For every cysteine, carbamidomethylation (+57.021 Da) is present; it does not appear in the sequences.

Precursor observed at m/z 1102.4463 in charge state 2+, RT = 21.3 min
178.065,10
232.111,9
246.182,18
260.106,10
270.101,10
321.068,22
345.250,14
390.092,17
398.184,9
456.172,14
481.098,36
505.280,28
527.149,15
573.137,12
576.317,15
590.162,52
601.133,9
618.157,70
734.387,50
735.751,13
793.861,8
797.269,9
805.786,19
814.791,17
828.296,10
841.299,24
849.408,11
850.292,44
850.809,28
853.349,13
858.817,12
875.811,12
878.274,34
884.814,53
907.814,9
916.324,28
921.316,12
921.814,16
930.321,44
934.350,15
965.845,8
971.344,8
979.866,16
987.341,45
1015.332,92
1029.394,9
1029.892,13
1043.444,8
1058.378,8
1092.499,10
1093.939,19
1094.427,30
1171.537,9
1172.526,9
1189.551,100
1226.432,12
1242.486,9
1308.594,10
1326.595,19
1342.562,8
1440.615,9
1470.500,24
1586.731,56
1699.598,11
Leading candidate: CCCHPYHPNEDGTACVVK
Certainty: 0.99
Other candidates: none
Molecular formula: C89H134N28O30S4 | Calculated monoisotopic mass: 2202.8704 Da | Matched intensity: 72% | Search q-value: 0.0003 | Neutral mass: 2202.878 Da
Ion assignments: int(CV-CO) = 232.11; y2 = 246.18; int(CV) = 260.11; b2 = 321.07; y3 = 345.25; int(HPY) = 398.18; int(PNED) = 456.17; b3 = 481.10; y4 = 505.28; y5 = 576.32; a4 = 590.16; b4 = 618.16; y7 = 734.39; b11++ = 735.75; y14++ = 793.86; b13-H2O++ = 805.79; b13++ = 814.79; b14-H2O++ = 841.30; y8 = 849.41; b6 = 878.27; b15-H2O++ = 921.32; b15-NH3++ = 921.81; b15++ = 930.32; b16-NH3++ = 971.34; b16++ = 979.87; a7 = 987.34; b7 = 1015.33; b17++ = 1029.39; b17++ isotope = 1029.89; y10 = 1092.50; p-NH3++ = 1093.94; y11-H2O = 1171.54; y11-NH3 = 1172.53; y11 = 1189.55; b9 = 1226.43; y12-H2O = 1308.59; y12 = 1326.60; b11 = 1470.50; y14 = 1586.73; b14 = 1699.60

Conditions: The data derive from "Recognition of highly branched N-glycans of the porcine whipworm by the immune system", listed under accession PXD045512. The sample comes from Trichuris suis. Peptides were produced with trypsin as the protease. The experiment used Q Exactive as its mass spectrometer.